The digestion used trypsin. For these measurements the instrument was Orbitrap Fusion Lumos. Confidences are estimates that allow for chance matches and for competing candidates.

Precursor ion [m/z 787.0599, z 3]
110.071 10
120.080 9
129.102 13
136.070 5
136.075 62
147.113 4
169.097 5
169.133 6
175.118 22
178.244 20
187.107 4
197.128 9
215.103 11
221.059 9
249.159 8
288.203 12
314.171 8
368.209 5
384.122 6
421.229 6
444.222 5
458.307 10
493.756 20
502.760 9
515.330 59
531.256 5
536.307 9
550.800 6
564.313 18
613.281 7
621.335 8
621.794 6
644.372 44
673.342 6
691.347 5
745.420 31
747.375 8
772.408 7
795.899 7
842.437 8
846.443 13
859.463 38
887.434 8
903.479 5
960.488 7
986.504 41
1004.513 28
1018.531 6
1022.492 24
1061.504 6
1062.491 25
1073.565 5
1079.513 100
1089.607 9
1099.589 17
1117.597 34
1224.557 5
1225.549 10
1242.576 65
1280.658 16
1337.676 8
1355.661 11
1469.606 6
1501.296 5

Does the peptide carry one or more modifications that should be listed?
Yes, the peptide carries dioxidation on M14.

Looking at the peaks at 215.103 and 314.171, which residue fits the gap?
They sit 99.068 apart, and that matches valine (V) (residue mass 99.068).

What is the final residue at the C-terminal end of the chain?
That is arginine (R).

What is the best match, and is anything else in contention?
{"VDVLHGPQGTLYGM(+31.99)NTEGGLIR": 0.90}

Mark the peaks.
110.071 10 immonium H
120.080 9 ?
129.102 13 ?
136.070 5 ?
136.075 62 immonium Y
147.113 4 ?
169.097 5 ?
169.133 6 ?
175.118 22 y1
178.244 20 ?
187.107 4 a2
197.128 9 ?
215.103 11 b2
221.059 9 internal-GM(+31.99)
249.159 8 ?
288.203 12 y2
314.171 8 b3
368.209 5 ?
384.122 6 internal-YGM(+31.99)
421.229 6 y8-H2O++
444.222 5 ?
458.307 10 y4
493.756 20 b10-H2O++
502.760 9 b10++
515.330 59 y5
531.256 5 y10-H2O++
536.307 9 ?
550.800 6 ?
564.313 18 b5
613.281 7 y11-NH3++
621.335 8 b6
621.794 6 y11++
644.372 44 y6
673.342 6 ?
691.347 5 ?
745.420 31 y7
747.375 8 ?
772.408 7 ?
795.899 7 ?
842.437 8 y8-NH3
846.443 13 b8
859.463 38 y8
887.434 8 ?
903.479 5 ?
960.488 7 ?
986.504 41 b10-H2O
1004.513 28 b10
1018.531 6 ?
1022.492 24 y9
1061.504 6 y10-H2O
1062.491 25 y10-NH3
1073.565 5 ?
1079.513 100 y10
1089.607 9 a11
1099.589 17 b11-H2O
1117.597 34 b11
1224.557 5 y11-H2O
1225.549 10 y11-NH3
1242.576 65 y11
1280.658 16 b12
1337.676 8 b13
1355.661 11 y12
1469.606 6 ?
1501.296 5 ?

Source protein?
TonB-dependent receptor (CLI71_08010, A0A2A6EEY0), residues 137 to 158; the same sequence is also encoded elsewhere (other genes: 13).

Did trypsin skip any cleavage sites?
None present.